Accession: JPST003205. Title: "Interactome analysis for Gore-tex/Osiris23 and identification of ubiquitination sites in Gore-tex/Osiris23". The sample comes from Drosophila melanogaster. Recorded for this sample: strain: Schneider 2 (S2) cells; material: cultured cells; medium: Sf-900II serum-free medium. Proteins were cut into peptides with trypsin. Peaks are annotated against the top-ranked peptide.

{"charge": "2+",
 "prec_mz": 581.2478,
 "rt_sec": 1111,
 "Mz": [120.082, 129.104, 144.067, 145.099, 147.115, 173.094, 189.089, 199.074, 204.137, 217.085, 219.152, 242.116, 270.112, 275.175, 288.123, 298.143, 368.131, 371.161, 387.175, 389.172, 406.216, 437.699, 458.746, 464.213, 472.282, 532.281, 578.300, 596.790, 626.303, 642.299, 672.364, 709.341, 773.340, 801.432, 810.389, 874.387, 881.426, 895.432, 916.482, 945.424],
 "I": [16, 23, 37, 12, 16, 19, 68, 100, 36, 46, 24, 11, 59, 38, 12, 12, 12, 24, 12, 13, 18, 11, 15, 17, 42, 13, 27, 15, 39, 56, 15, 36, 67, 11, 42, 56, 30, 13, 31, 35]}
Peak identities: 129.104 (y1-H2O), 145.099 (int TA-CO), 147.115 (y1), 173.094 (int TA), 189.089 (a2), 199.074 (b2-H2O), 204.137 (y2), 217.085 (b2), 270.112 (b3-H2O), 275.175 (y3), 288.123 (b3), 368.131 (int M(ox)GY), 371.161 (b4-H2O), 387.175 (y7^2), 389.172 (b4), 406.216 (y4), 437.699 (y8^2), 464.213 (y9-H2O^2), 626.303 (y6), 709.341 (y7-CH4SO), 773.340 (y7), 810.389 (y8-CH4SO), 874.387 (y8), 881.426 (y9-CH4SO), 945.424 (y9)
Sequence: DTATM(ox)GYMAGK
Estimated confidence: 95%
Modified residues: oxidation on M5
Monoisotopic mass: 1160.4842 Da
Precursor error: -2.7 ppm
Organism: Drosophila melanogaster
Observed mass: 1160.481 Da